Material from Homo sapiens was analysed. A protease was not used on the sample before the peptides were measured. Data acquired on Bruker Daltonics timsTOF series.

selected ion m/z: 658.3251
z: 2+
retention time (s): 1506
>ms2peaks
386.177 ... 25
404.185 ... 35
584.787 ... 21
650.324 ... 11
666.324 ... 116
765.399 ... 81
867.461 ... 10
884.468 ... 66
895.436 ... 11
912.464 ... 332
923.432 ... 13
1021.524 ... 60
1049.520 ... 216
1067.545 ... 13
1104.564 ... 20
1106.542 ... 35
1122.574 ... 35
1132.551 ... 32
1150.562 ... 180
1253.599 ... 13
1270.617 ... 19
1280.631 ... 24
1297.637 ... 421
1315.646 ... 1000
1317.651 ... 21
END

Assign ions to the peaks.
y3 +HTF 404.185
y5 +VF 650.324
y8 +SAD 923.432
b6 666.324
b7 +V 765.399
b8 +F 912.464
b9 +H 1049.520
b10 +T 1150.562
y3-18 386.177
b8-17 895.436
b10-18 1132.551
a8 884.468
a9 1021.524
a10 1122.574
p 1315.646

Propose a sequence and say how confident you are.
* RVHSADVFHTF: 99%

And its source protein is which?
Prostacyclin synthase (PTGIS, Q16647), residues 197 to 207.

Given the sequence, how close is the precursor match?
We calculate m/z 658.3307, so the error is -8.6 ppm.

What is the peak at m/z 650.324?
m/z 650.324 is due to y5, that is, the last 5 residues (VFHTF), charge 1+.

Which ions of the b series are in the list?
b6, b7, b8, b9 and b10.